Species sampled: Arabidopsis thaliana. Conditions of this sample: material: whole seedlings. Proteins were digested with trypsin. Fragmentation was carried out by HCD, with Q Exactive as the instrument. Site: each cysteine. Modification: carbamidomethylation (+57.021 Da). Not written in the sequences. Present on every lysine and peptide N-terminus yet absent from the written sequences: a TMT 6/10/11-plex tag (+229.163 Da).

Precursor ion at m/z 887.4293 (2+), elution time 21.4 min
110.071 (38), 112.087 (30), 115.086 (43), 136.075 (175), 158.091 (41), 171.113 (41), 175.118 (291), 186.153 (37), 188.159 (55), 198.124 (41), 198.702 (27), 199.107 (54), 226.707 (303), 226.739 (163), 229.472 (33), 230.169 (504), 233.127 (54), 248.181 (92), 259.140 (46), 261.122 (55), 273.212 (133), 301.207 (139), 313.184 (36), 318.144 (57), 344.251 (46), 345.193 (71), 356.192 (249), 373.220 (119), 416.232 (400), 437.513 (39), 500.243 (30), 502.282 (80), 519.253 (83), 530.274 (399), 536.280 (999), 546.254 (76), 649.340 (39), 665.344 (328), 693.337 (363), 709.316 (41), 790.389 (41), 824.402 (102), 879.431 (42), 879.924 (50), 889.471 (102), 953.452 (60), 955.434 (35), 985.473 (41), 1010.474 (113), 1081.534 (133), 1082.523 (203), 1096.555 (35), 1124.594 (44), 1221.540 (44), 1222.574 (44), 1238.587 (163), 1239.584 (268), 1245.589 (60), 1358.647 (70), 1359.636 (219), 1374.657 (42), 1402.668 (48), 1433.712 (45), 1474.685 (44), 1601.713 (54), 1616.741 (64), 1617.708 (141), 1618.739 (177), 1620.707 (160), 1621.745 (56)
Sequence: ADNYPYGIDYPTR (prob. 99%)
Calculated monoisotopic mass: 1772.8573 Da
Matched intensity: 62%
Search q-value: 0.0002
Measured neutral mass: 1772.844 Da
Stretches of unproven order: I8-D9, P11-T12
Fragment assignments: 112.087: immonium R-NH3, 136.075: immonium Y, 158.091: y1-NH3, 171.113: int GI, 175.118: y1, 199.107: int PT, 230.169: cleaved tag, 233.127: int YP-CO, 259.140: y2-NH3, 261.122: int YP, 273.212: a1, 301.207: b1, 318.144: int PYG, 356.192: y3-NH3, 373.220: y3, 416.232: b2, 502.282: a3, 519.253: y4-NH3, 530.274: b3, 536.280: y4, 546.254: int PYGID, 665.344: a4, 693.337: b4, 709.316: int PYGIDY, 790.389: b5, 953.452: b6, 1010.474: b7, 1081.534: y9, 1238.587: b9